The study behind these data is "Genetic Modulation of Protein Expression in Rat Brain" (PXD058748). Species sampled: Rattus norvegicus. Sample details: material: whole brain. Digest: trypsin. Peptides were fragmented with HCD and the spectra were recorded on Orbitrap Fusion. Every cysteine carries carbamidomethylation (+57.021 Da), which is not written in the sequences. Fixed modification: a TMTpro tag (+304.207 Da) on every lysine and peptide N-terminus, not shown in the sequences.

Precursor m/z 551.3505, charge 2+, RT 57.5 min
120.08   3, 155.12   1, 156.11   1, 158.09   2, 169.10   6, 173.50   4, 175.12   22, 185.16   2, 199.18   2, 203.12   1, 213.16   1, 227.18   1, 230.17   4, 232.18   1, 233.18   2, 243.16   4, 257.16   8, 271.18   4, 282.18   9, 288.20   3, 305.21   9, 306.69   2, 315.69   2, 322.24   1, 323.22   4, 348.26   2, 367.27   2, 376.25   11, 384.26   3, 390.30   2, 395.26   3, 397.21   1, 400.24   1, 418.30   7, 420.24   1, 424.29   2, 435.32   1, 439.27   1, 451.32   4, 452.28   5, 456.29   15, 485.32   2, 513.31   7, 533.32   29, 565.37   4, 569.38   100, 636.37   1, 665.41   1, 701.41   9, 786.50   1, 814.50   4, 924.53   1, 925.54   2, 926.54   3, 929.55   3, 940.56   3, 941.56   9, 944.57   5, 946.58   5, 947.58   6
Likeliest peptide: LDPALIR
Confidence: low, 60%
Competing matches: another sequence or form, low, 40%
Neutral mass: 1100.686 Da
Fragment matches: 158.09 y1-NH3 | 169.10 int. PA | 175.12 y1 | 199.18 int. LI-CO | 227.18 int. LI | 271.18 y2-NH3 | 282.18 int. PAL | 288.20 y2 | 305.21 tag ion | 384.26 y3-NH3 | 390.30 a1 | 395.26 int. PALI | 397.21 int. DPAL | 418.30 b1 | 533.32 b2 | 569.38 y5 | 701.41 b4 | 786.50 a5 | 814.50 b5